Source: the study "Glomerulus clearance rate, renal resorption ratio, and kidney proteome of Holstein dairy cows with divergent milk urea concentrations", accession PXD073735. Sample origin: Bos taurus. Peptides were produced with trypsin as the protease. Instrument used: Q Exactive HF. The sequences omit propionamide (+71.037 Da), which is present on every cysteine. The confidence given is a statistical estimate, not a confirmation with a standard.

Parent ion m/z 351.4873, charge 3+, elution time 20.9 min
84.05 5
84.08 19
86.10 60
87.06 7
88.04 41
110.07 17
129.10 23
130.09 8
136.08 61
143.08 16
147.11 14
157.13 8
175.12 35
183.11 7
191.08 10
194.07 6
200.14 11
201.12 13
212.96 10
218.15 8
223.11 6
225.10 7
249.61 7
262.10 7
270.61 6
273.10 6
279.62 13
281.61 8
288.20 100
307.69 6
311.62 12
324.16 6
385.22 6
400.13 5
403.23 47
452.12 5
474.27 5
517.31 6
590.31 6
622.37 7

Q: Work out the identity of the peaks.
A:
175.12 y1
288.20 y2
403.23 y3
400.13 b3
385.22 y3-H2O
88.04 a1
225.10 internal HS
86.10 immonium L/I
110.07 immonium H
136.08 immonium Y

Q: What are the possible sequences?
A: {"DM[Oxidation]HSYDIR": "95%"}

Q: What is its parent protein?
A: Sarcosine dehydrogenase (SARDH, E1BB28), residues 437 to 444.

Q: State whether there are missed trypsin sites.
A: It has none.